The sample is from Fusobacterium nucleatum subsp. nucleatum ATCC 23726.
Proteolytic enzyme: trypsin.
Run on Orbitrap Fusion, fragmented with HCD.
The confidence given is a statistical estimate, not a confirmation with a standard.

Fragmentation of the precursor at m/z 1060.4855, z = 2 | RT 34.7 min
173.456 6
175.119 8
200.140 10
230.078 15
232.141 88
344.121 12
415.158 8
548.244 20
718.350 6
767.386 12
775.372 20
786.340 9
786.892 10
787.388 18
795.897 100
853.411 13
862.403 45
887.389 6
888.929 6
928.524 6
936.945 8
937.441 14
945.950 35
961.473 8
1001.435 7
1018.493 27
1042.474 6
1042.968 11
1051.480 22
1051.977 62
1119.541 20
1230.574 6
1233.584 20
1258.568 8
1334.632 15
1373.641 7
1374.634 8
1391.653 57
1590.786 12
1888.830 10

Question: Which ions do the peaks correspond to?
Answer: 795.897 is y17++, 232.141 is y2, 1051.977 is precursor-NH3++, 1391.653 is y15, 862.403 is y9, 945.950 is y20++, 1018.493 is y11, 1051.480 is precursor-H2O++, 1119.541 is y12, 775.372 is y8, 1233.584 is y13, 548.244 is y5, 787.388 is y17-NH3++, 230.078 is b2, 1334.632 is y14, 937.441 is y20-NH3++, 853.411 is y18++, 767.386 is y16++, 1590.786 is y17, 344.121 is b3, 1888.830 is b20, 786.892 is y17-H2O++, 200.140 is int. GK(me), 786.340 is b8, 175.119 is y1, 961.473 is y10, 415.158 is b4, 936.945 is y20-H2O++, 1374.634 is y15-NH3, 1258.568 is b13, 1001.435 is b10, 1373.641 is y15-H2O, 718.350 is y7, 887.389 is b9, 888.929 is y19++, 1230.574 is a13

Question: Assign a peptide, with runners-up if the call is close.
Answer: NDNADGK(me)GTNTGVSGGISNDGR [high, 90%]

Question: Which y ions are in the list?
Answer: y1, y2, y5, y7, y8, y9, y10, y11, y12, y13, y14, y15, y16, y17, y18, y19 and y20.

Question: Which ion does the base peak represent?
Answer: The signal at m/z 795.897 corresponds to y17++, namely the last 17 residues (GKGTNTGVSGGISNDGR), charge 2+.

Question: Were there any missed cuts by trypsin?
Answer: No missed cleavages.